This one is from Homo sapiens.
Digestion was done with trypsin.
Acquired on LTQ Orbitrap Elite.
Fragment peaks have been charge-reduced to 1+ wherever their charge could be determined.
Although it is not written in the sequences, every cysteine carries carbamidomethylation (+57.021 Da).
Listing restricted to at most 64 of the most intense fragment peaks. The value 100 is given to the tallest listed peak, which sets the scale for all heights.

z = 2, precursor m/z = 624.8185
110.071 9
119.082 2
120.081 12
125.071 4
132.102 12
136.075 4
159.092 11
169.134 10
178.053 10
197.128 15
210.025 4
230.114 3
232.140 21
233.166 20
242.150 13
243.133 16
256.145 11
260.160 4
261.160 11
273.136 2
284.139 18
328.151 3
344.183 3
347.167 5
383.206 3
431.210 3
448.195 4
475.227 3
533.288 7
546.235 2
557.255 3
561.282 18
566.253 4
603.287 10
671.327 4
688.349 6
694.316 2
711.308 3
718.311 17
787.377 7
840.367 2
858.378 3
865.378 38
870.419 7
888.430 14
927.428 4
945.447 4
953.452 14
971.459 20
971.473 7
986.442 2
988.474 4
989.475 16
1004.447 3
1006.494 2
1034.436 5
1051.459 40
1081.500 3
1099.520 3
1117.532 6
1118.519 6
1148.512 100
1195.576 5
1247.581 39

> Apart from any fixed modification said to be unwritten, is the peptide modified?
No, none.

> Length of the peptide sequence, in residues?
Peptide length = 10 residues.

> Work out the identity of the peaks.
| m/z | ion |
|---|---|
| 132.102 | y1 +L |
| 260.160 | y2 +Q |
| 688.349 | y6 |
| 988.474 | y8 +YH |
| 261.160 | b2 +IF |
| 561.282 | b4 +YH |
| 787.377 | b6 +PE |
| 888.430 | b7 +T |
| 989.475 | b8 +T |
| 1117.532 | b9 +Q |
| 242.150 | y2-H2O |
| 243.133 | y2-NH3 |
| 344.183 | y3-NH3 |
| 671.327 | y6-NH3 |
| 1118.519 | y9-NH3 |
| 870.419 | b7-H2O |
| 971.459 | b8-H2O |
| 1099.520 | b9-H2O |
| 233.166 | a2 |
| 533.288 | a4 |
| 328.151 | internal PET |
| 448.195 | internal FYH |
| 557.255 | internal PETTQ |
| 110.071 | immonium H |
| 120.081 | immonium F |
| 136.075 | immonium Y |

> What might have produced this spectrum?
IFYHPETTQL, 99%

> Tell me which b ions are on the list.
b2, b4, b6, b7, b8 and b9.

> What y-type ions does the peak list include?
y1, y2, y6 and y8.

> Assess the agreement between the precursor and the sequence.
Expected m/z 624.8166; deviation +3.0 ppm.